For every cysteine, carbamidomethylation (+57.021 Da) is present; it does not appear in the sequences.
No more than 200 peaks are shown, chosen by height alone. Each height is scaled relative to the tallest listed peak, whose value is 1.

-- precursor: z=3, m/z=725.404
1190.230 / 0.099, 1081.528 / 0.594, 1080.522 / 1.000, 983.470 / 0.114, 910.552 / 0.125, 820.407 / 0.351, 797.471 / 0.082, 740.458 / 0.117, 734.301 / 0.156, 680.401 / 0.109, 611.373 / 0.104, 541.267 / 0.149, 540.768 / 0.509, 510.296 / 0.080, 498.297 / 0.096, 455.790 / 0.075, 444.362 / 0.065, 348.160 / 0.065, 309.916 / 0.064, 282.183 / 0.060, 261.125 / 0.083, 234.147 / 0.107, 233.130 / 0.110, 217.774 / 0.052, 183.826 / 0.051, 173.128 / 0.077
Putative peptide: LSVLDLVVALAPYSDEAAISK (90%)
Mods: none | Formula: C99H164N22O32 | Calculated monoisotopic mass: 2173.1882 Da | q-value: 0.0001 | Protein: RRP12-like protein (Rrp12, Q6P5B0) | Precursor neutral mass: 2173.190 Da
Annotated peaks: 173.13 (a2) | 233.13 (internal PY-CO) | 234.15 (y2) | 261.13 (internal PY) | 282.18 (b3-H2O) | 510.30 (b5-H2O) | 540.77 (y10++) | 541.27 (y10++ 13C) | 740.46 (b7) | 820.41 (y8) | 983.47 (y9) | 1080.52 (y10) | 1081.53 (y10 13C)

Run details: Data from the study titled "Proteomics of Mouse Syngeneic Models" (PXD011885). The biological source of the sample is Mus musculus. The peptides result from digestion with trypsin. Instrument: Q Exactive (fragmentation by HCD).